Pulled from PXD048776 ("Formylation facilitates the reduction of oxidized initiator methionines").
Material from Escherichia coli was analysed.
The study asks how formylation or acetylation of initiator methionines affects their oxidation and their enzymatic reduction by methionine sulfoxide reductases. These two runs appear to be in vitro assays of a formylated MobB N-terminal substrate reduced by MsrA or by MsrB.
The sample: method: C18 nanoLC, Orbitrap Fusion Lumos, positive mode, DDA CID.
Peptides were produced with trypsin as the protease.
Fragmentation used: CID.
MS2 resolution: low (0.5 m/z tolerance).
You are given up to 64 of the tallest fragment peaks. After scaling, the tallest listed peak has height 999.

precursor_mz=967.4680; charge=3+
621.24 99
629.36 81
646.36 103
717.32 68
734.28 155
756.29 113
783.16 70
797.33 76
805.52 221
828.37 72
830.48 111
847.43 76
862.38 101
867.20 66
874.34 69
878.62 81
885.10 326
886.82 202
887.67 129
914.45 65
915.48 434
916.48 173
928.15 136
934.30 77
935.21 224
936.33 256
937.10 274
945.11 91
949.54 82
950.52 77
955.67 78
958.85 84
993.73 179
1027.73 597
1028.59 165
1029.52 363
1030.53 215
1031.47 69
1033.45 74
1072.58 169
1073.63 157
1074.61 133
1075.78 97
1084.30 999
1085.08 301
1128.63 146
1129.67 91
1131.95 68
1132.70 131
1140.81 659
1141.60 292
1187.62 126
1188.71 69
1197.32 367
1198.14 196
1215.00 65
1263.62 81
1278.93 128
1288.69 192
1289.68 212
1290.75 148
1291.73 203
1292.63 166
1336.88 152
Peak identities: no ion series assigned
What it could be: none found